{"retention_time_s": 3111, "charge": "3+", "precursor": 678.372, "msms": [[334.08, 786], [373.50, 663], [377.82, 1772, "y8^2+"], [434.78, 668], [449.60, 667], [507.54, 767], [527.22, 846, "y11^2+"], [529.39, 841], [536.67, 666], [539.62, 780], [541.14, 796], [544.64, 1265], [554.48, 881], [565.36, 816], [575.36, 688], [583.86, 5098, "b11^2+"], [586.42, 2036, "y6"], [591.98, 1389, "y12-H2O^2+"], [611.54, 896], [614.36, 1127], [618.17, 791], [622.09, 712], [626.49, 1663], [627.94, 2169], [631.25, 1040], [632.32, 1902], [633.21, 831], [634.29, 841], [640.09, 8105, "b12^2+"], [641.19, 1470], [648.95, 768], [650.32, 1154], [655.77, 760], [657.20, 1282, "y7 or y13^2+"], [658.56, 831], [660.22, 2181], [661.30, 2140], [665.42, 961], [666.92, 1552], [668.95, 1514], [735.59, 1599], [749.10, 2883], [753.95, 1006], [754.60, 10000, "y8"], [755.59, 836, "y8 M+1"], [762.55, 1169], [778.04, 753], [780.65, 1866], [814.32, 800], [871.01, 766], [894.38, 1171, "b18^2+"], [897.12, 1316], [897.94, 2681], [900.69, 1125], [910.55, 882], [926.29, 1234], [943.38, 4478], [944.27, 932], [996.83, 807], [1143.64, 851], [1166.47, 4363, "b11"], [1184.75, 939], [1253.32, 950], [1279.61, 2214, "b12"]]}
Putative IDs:
- ATYPSTVLM[Oxidation]DAIPALVAGVK, fairly confident
Matched intensity: 38% | Cleavages seen: 5 of 19 | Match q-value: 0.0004 | Protein match: Histidinol dehydrogenase (hisD, A0A1F2PH36) | Location: 130-149

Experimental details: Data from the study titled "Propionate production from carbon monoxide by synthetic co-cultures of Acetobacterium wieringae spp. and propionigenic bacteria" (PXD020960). Organisms in this study: Acetobacterium wieringae and Anaerotignum neopropionicum DSM 3847. Cell pellets lysed in SDS buffer with sonication; 60 µg protein run shortly on SDS-PAGE, lane cut into four slices, reduced, alkylated, in-gel trypsin digested, C18 cleanup; nanoLC C18 reversed phase, LTQ-Orbitrap XL positive mode, data-dependent CID MS/MS, label-free quantitation. The sample: strain: Acetobacterium wieringae strain JM + Anaerotignum neopropionicum DSM 3847; material: cell pellet; treatment: carbon monoxide with 20 mM acetate; medium: basal medium with 1 mM formate, 0.1 g/L yeast extract, 20 mM acetate, CO/N2/CO2 (50:30:20) headspace; time: day 15; extract: SDS lysate, in-gel trypsin digest; fraction: gel slice 2. Proteins were digested with trypsin. MS/MS fragmentation: CID. Fragment m/z values are accurate only to about 0.5.